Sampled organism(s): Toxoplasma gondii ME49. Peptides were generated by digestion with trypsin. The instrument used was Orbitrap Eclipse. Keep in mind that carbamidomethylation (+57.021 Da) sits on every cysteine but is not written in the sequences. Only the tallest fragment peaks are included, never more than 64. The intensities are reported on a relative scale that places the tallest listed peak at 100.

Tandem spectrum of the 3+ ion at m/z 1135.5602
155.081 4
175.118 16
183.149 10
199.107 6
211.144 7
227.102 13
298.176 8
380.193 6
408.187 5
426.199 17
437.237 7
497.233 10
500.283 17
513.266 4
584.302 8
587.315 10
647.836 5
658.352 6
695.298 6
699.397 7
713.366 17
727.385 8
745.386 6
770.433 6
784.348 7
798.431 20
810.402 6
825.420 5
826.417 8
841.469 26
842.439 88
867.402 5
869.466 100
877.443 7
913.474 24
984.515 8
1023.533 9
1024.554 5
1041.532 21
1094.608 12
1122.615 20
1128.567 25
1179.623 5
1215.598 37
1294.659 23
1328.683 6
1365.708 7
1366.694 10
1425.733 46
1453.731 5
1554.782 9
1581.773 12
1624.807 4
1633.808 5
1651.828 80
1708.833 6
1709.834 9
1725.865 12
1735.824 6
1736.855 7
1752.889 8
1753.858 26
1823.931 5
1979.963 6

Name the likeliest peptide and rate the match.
{"RPLTCVAAPGVGDASEATPEPLSSGAAPSASPLDR": "99%"}

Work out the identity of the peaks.
155.081 int(PG)
175.118 y1
183.149 int(PL-CO)
199.107 int(TP)
211.144 int(PL)
227.102 int(PE)
298.176 int(PLS)
426.199 int(PGVGD)
437.237 int(PEPL)
497.233 int(PGVGDA)
500.283 y4
513.266 int(PLSSGA)
587.315 y5
647.836 b13++
658.352 y6
699.397 a6
713.366 y15++
727.385 b6
745.386 y7
770.433 a7
798.431 b7
825.420 y8-NH3
826.417 y17++
841.469 a8
842.439 y8
869.466 b8
877.443 b18++
913.474 y9
984.515 y10
1023.533 b10
1041.532 y11
1122.615 b11
1128.567 y12
1179.623 b12
1215.598 y13
1294.659 b13
1328.683 y14
1365.708 b14
1425.733 y15
1554.782 y16
1581.773 b16
1624.807 y34++
1633.808 y17-H2O
1651.828 y17
1725.865 a18
1735.824 b18-H2O
1736.855 b18-NH3
1752.889 y18
1753.858 b18
1823.931 y19
1979.963 b20